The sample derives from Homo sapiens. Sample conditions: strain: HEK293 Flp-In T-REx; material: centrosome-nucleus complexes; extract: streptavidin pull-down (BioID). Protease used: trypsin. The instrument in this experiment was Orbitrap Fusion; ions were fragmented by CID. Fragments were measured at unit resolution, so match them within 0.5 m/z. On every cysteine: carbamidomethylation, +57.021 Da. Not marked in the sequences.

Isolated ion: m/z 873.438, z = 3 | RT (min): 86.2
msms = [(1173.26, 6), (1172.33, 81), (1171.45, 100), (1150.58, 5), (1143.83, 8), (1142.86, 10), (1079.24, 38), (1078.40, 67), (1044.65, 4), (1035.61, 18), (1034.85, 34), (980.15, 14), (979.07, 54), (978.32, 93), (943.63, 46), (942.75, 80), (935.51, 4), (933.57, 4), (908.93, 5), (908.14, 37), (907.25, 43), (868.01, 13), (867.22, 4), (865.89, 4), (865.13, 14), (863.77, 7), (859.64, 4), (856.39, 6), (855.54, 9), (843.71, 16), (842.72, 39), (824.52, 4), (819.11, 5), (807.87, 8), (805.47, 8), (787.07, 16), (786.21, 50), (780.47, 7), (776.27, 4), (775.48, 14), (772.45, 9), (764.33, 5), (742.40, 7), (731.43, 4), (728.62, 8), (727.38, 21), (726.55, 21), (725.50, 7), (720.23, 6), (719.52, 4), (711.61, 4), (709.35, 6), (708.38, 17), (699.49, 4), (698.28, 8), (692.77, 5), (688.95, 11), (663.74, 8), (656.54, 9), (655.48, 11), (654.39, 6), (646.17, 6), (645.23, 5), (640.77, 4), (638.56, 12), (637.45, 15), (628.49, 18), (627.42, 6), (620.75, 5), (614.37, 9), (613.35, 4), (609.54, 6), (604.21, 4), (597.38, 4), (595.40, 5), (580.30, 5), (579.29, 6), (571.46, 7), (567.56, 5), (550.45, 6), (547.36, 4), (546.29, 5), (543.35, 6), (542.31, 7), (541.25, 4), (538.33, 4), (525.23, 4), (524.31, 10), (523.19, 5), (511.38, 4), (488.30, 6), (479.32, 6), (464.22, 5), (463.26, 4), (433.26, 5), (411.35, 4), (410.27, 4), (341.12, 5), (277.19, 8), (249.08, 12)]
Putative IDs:
  YIGESLAAELPVSTQ[Deamidated]RPGSDTVGGGR | 60%
Assignments:
  249.08 a2
  277.19 b2
  463.26 b4
  546.29 y6
  786.21 y16++
  805.47 y9 or b8
  842.72 y17++
  907.25 y18++ or b17++
  942.75 y19++
  978.32 y20++
  1034.85 y21++
  1078.40 y22++
  1171.45 y24++